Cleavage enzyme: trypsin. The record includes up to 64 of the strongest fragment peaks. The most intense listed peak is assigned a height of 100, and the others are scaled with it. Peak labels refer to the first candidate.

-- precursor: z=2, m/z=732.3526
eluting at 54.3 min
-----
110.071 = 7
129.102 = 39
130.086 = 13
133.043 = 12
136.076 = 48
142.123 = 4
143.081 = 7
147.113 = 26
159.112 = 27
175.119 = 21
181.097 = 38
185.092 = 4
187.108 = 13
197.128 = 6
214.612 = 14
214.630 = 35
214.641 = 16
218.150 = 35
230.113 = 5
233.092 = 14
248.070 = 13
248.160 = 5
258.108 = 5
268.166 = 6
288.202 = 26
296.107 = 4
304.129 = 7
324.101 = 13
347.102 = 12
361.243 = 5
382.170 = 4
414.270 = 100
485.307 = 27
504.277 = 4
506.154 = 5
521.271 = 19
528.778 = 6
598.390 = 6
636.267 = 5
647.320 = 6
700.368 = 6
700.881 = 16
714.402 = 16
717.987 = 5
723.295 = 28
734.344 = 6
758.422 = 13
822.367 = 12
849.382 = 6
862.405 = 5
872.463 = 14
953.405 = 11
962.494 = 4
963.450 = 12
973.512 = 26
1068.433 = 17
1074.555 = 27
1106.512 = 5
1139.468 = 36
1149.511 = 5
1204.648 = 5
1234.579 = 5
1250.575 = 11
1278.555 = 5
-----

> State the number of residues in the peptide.
Residue count: 14.

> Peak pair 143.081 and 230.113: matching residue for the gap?
A residue mass of 87.032, that of serine (S), matches the observed gap of 87.032.

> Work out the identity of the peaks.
{"129.102": "y1-H2O", "130.086": "y1-NH3", "133.043": "immonium C(cam)", "143.081": "b2", "147.113": "y1", "218.150": "y2", "230.113": "b3", "268.166": "int. APV", "414.270": "y4", "485.307": "y5", "528.778": "y10-H2O++", "598.390": "y6", "758.422": "y7", "872.463": "y8", "973.512": "y9", "1074.555": "y10", "1234.579": "y11"}

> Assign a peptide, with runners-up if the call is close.
AASC[Carbamidomethyl]TTNC[Carbamidomethyl]LAPVAK
Certainty: 0.99
Alternatives: nothing close

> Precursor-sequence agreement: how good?
The theoretical value, m/z 732.3527, yields a relative error of -0.1 ppm.

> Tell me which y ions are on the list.
y1, y2, y4, y5, y6, y7, y8, y9, y10 and y11.

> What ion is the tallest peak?
At m/z 414.270: y4, corresponding to the last 4 residues (PVAK), charge 1+.

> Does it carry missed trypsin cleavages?
No, none.